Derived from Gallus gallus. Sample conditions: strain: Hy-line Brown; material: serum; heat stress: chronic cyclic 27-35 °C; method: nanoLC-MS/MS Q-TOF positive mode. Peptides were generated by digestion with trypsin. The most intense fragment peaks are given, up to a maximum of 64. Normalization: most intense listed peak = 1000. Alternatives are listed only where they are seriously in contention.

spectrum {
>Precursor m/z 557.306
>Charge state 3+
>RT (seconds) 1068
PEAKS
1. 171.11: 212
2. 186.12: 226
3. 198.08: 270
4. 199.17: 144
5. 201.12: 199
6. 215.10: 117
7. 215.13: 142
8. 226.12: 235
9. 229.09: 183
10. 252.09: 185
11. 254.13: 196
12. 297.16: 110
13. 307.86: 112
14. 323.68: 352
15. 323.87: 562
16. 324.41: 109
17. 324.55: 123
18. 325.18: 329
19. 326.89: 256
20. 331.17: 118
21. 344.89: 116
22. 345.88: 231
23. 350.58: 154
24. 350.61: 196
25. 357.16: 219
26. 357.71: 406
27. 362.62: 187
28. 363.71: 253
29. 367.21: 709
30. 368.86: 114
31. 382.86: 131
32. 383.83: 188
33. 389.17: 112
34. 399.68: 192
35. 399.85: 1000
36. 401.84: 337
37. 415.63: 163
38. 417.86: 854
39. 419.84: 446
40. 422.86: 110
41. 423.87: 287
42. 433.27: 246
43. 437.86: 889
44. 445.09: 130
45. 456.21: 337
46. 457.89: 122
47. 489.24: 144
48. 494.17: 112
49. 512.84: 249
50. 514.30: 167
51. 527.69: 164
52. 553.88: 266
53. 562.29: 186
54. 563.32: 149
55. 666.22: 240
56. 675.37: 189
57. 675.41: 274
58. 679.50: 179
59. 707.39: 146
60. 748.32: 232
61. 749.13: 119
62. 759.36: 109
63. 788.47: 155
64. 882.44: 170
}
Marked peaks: 433.27 (y4) | 562.29 (y5) | 675.41 (y6) | 788.47 (y7) | 229.09 (b2) | 357.16 (b3) | 456.21 (b4) | 882.44 (b8)
Best hit: MPQVPTDLLLETGKK
Estimated confidence: very likely
Chemical formula: C74H128N18O23S | Matched intensity: 11% | Backbone bonds with an ion: 7 of 14 | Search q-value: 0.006 | Protein match: Albumin (ALB, P19121) | Location: 443-457 | Precursor neutral mass: 1668.896 Da